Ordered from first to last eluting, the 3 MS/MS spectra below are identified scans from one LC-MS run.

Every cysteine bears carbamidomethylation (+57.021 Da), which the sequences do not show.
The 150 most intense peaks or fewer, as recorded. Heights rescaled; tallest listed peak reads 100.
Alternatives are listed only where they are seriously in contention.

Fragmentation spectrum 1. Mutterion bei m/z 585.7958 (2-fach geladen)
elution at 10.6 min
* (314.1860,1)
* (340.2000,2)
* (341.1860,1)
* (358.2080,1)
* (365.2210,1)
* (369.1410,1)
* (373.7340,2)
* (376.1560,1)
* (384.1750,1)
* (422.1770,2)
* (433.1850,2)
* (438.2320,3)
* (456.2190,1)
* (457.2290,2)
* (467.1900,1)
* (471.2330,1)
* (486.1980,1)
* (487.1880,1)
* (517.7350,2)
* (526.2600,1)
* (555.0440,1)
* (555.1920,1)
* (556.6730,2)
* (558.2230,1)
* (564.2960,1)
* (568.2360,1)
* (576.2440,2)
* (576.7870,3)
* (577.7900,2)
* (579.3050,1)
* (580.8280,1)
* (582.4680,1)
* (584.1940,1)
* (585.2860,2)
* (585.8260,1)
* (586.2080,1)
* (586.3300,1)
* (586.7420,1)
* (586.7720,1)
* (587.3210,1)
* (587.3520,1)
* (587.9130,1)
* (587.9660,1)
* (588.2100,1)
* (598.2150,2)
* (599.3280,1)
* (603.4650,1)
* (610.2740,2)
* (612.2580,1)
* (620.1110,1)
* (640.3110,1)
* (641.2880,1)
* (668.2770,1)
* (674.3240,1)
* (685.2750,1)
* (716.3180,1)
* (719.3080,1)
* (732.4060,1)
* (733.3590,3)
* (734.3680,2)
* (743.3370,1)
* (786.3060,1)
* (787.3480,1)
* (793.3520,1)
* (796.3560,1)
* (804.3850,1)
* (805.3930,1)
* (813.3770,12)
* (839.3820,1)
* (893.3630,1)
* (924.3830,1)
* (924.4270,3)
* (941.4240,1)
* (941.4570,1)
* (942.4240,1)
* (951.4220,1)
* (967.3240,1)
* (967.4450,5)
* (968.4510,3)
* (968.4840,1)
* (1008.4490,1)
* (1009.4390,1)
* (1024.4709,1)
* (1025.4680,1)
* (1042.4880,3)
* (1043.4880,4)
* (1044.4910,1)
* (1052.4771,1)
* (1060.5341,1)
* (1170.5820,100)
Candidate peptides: {"KTQPYDAYGK": "90%"}
PTMs: none
Precursor mass error: +4.6 ppm
Order not shown by the fragments: Y5-D6
Matched peaks:
438.2320,y4
716.3180,y6
813.3770,y7
941.4240,y8
1042.4880,y9
358.2080,b3
733.3590,b6
804.3850,b7
967.4450,b8
1024.4709,b9
796.3560,y7-NH3
924.4270,y8-NH3
340.2000,b3-H2O
341.1860,b3-NH3
787.3480,b7-NH3
576.7870,prec-H2O++
1170.5820,prec
734.3680,b6 isotope
968.4510,b8 isotope
1025.4680,b9 isotope
1043.4880,y9 isotope
1044.4910,y9 2nd isotope

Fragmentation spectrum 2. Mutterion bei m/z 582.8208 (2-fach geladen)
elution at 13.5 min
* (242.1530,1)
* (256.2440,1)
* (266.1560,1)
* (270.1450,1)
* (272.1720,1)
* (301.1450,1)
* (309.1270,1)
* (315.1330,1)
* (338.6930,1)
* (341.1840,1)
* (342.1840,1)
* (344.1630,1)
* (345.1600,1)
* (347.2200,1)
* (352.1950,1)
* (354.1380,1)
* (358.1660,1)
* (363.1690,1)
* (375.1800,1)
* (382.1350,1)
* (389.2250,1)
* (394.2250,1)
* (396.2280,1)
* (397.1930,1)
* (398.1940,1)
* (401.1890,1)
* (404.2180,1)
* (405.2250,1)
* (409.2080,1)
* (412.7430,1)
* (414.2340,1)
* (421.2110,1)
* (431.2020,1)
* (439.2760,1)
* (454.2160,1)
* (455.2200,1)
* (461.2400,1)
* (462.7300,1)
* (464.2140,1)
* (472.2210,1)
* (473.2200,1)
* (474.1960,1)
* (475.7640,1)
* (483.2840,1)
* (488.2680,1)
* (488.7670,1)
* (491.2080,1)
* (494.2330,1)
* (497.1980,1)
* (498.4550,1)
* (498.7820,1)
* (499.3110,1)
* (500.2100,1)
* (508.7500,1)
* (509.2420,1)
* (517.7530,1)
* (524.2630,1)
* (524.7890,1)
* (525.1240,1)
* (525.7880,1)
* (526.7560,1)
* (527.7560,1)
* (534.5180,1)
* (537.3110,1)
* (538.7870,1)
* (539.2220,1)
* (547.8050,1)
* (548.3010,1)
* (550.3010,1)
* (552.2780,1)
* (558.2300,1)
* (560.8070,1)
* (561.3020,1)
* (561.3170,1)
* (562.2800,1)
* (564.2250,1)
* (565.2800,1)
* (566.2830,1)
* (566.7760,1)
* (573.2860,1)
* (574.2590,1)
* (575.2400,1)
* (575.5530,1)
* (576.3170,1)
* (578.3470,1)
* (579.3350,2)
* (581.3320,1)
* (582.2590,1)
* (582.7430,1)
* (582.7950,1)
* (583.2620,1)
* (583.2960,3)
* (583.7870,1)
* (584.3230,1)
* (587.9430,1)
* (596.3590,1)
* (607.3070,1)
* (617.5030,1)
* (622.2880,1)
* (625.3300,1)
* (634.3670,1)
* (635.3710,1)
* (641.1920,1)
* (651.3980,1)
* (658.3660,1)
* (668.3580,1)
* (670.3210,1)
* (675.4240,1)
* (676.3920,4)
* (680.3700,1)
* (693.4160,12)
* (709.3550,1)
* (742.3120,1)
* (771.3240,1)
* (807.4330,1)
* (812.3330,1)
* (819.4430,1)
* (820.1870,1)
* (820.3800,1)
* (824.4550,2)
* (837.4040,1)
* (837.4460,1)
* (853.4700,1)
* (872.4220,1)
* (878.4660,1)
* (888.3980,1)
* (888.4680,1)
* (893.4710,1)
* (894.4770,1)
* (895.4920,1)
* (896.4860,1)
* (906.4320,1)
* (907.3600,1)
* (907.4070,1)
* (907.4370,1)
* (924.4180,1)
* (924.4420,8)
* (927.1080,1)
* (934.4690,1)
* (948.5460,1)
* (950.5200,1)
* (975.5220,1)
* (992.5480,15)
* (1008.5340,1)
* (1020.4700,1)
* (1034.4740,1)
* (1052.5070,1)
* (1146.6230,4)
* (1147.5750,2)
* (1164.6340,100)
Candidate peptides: {"ATPAMPPARPR": "90%"}
PTMs: none
Precursor mass error: +3.2 ppm
Order not shown by the fragments: A1-T2, A8-R9, P10-R11
Matched peaks:
272.1720,y2
499.3110,y4
596.3590,y5
693.4160,y6
824.4550,y7
895.4920,y8
992.5480,y9
270.1450,b3
341.1840,b4
472.2210,b5
893.4710,b9
579.3350,y5-NH3
676.3920,y6-NH3
338.6930,y6-NH3++
807.4330,y7-NH3
404.2180,y7-NH3++
878.4660,y8-NH3
975.5220,y9-NH3
488.2680,y9-NH3++
538.7870,y10-NH3++
454.2160,b5-H2O
242.1530,a3
1164.6340,prec
397.1930,internal PAMP
565.2800,internal PAMPPA
473.2200,b5 isotope

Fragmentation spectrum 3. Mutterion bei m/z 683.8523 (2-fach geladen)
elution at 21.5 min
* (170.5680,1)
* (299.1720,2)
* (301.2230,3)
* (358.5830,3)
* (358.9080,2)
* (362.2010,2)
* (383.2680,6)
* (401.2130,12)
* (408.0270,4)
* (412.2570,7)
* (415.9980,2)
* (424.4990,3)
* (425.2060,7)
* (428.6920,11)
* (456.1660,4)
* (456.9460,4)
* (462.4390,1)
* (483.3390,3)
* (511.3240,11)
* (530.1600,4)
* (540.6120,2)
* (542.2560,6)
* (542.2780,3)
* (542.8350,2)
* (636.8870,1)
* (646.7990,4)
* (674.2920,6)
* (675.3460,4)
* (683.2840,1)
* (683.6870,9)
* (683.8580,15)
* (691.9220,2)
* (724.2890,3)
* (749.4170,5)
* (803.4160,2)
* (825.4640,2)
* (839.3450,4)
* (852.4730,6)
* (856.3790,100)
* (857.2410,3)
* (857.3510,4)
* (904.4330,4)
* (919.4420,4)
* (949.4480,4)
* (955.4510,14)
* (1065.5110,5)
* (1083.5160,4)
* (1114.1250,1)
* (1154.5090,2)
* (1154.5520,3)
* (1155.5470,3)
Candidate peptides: {"LVAQVPNEDPER": "90%"}
PTMs: none
Precursor mass error: +0.9 ppm
Order not shown by the fragments: L1-V2, P6-D9, P10-R12
Matched peaks:
401.2130,y3
856.3790,y7
428.6920,y7++
955.4510,y8
1083.5160,y9
542.2560,y9++
1154.5520,y10
412.2570,b4
511.3240,b5
839.3450,y7-NH3
1065.5110,y9-H2O
949.4480,b9-NH3
675.3460,prec-NH3++
299.1720,internal VAQ
1155.5470,y10 isotope

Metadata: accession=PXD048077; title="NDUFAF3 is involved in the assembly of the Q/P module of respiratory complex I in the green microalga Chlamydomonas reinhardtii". The sample comes from Chlamydomonas reinhardtii. Experimental condition: material: purified mitochondria; extract: immunoprecipitation eluate. The protease here was trypsin. Instrument used: Q Exactive.